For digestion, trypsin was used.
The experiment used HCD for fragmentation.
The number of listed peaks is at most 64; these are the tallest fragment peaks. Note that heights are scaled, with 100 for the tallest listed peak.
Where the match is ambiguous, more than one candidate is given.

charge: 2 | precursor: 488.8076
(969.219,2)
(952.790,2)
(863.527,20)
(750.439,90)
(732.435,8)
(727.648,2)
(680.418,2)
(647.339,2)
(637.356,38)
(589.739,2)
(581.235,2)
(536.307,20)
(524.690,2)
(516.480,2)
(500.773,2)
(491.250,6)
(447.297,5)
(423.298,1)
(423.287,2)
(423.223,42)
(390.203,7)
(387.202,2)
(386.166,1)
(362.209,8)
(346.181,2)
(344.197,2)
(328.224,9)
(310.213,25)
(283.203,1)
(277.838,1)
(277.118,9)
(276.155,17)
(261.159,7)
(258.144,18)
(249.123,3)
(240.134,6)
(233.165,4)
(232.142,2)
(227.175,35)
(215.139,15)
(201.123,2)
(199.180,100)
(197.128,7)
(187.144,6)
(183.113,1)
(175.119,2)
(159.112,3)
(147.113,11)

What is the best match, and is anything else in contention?
1. LLLTLFEK [99%]

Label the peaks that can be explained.
147.113 y1+
187.144 internal LT-CO
197.128 internal LT-H2O
199.180 a2+
215.139 internal LT
227.175 b2+
233.165 internal LF-CO
249.123 internal FE-CO
258.144 y2-H2O+
261.159 internal LF
276.155 y2+
277.118 internal FE
310.213 internal LLT-H2O
328.224 internal LLT
344.197 internal TLF-H2O
362.209 internal TLF
390.203 internal LFE
423.223 y3+
423.298 b4-H2O+
491.250 internal TLFE
536.307 y4+
637.356 y5+
732.435 y6-H2O+
750.439 y6+
863.527 y7+

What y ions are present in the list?
y1, y2, y3, y4, y5, y6 and y7.

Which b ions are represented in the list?
b2.

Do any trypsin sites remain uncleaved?
None.